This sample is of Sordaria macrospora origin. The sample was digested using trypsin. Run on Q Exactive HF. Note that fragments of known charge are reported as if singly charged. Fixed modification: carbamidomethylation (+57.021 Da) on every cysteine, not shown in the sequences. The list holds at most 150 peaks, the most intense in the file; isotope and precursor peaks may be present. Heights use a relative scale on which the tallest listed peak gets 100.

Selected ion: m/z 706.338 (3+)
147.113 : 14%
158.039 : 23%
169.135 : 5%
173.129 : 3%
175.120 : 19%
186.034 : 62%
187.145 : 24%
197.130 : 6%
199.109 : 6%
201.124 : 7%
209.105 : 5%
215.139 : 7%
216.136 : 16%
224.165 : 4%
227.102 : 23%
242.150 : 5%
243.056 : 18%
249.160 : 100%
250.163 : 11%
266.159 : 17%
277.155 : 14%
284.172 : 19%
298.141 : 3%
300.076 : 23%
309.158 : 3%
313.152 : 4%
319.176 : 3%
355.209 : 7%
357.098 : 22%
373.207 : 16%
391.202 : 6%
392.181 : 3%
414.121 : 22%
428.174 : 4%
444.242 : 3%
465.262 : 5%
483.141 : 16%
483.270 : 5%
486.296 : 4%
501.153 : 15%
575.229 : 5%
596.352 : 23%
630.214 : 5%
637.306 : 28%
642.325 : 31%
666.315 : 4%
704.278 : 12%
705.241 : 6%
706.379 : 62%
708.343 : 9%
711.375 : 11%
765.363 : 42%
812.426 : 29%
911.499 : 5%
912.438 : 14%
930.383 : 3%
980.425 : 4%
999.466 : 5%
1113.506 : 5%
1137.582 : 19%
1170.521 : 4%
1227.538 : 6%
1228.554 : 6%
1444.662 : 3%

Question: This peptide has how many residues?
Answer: Number of residues: 18.

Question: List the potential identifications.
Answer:
1) LYDDSKEEPEVTDIQAHK (0.99)

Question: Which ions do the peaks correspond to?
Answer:
147.113: y1
249.160: a2
250.163: a2 13C
266.159: y2-H2O
277.155: b2
284.172: y2
355.209: y3
392.181: b3
483.270: y4
596.352: y5
711.375: y6
812.426: y7
911.499: y8
980.425: b8
1137.582: y10